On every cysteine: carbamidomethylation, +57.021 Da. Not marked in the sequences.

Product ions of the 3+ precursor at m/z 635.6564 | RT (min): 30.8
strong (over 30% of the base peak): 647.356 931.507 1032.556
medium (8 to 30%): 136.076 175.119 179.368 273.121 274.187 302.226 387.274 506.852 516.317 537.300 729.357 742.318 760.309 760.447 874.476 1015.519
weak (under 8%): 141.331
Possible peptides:
1) NNKDSNSLTGNIMEIVR (almost certain, 99%)
Molecular formula: C77H133N25O29S; Calculated monoisotopic mass: 1903.9422 Da; Intensity explained: 79%; Backbone bonds with an ion: 10 of 16; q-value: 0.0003; Neutral mass: 1903.947 Da
Ion assignments:
y1 175.119
y2 274.187
y3 387.274
y4 516.317
y5 647.356
y6 760.447
y7 874.476
y8 931.507
y9 1032.556
b7 760.309
y9-NH3 1015.519
b7-H2O 742.318
int TGN 273.121

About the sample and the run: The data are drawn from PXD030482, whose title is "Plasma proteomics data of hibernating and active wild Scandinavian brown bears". This sample is of Ursus arctos arctos origin. Plasma proteomics of wild subadult Scandinavian brown bears sampled during hibernation (winter) and in the active state (summer). Paired winter and summer samples from the same bears allow identification of proteins linked to hibernation physiology. Sample details: material: blood plasma (EDTA); extract: 50K MWCO filter permeate. The digestion used trypsin. Setup: Q Exactive HF, HCD.